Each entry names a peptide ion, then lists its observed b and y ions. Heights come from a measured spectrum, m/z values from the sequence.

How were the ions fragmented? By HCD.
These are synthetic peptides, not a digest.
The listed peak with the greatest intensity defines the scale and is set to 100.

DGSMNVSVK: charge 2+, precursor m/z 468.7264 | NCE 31
147.113 [100] "y1" | 173.056 [50] "b2" | 246.181 [22] "y2"
260.088 [37] "b3" | 333.213 [52] "y3" | 339.186 [10] "y6^2+"
432.282 [14] "y4" | 546.325 [56] "y5" | 677.365 [51] "y6"
764.397 [31] "y7" | 821.419 [10] "y8"

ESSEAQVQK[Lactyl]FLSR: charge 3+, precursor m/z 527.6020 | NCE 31
175.119 [51] "y1" | 217.082 [19] "b2" | 262.151 [38] "y2"
304.114 [6] "b3" | 375.235 [48] "y3" | 425.743 [9] "y6^2+"
433.157 [3] "b4" | 475.277 [12] "y7^2+" | 504.194 [2] "b5"
522.303 [100] "y4" | 632.252 [18] "b6" | 639.346 [6] "y10^2+"
660.328 [4] "b11^2+" | 722.420 [67] "y5" | 726.378 [8] "y12^2+"
731.321 [9] "b7" | 850.478 [29] "y6" | 859.379 [5] "b8"
949.547 [15] "y7"

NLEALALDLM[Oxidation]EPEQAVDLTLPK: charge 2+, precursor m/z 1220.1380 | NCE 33
147.113 [12] "y1" | 228.134 [89] "b2" | 244.166 [92] "y2"
357.177 [67] "b3" | 357.250 [16] "y3" | 428.214 [100] "b4"
458.297 [19] "y4" | 541.298 [34] "b5" | 571.381 [25] "y5"
605.838 [3] "y11^2+" | 612.335 [45] "b6" | 686.408 [29] "y6"
725.419 [7] "b7" | 785.477 [13] "y7" | 840.446 [13] "b8"
856.514 [16] "y8" | 953.530 [6] "b9" | 984.572 [10] "y9"
1100.566 [3] "b10" | 1210.668 [79] "y11" | 1229.608 [5] "b11"
1339.710 [25] "y12" | 1486.746 [18] "y13" | 1599.830 [9] "y14"
1714.857 [15] "y15" | 1827.941 [9] "y16" | 1898.978 [6] "y17"